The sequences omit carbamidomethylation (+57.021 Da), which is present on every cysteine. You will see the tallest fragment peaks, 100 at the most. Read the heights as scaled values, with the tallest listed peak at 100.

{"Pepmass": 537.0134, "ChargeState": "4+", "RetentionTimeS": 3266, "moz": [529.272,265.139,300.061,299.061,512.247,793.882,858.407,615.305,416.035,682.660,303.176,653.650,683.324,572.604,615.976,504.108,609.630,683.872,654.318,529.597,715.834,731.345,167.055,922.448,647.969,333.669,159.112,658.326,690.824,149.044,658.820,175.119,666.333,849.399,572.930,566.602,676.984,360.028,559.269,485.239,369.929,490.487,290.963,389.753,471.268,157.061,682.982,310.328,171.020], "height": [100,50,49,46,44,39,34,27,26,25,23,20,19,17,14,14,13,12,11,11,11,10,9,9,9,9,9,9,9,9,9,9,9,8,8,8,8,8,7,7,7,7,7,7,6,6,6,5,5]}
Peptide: VSDKEGVDRFASSTHPEQR
How sure: 0.99
Formula: C89H141N29O33; Theoretical neutral mass: 2144.0247 Da; Matched intensity: 60%; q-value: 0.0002; Order not shown by the fragments: G6-V7, R9-T14, P16-E17
Assigned peaks: {"159.112": "a2+", "175.119": "y1+", "265.139": "y4++", "303.176": "y2+", "333.669": "y5++", "485.239": "b9-NH3++", "490.487": "y17++++", "512.247": "y4-NH3+", "529.272": "y4+", "529.597": "y14+++", "559.269": "b5+", "572.604": "y15+++", "615.305": "y16+++", "653.650": "y17+++", "658.326": "y11++", "666.333": "y5+", "682.660": "y18+++", "715.834": "y12++", "731.345": "b14-H2O++", "793.882": "y14++", "849.399": "y15-H2O++", "858.407": "y15++", "922.448": "y16++"}

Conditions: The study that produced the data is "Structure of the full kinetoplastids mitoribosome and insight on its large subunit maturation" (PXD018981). Organisms in this study: Leishmania tarentolae and Trypanosoma cruzi cruzi. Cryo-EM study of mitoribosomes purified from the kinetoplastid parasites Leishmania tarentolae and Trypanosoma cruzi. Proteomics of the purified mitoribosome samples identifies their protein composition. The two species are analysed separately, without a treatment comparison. Protein cleavage by trypsin. Recorded on Q Exactive.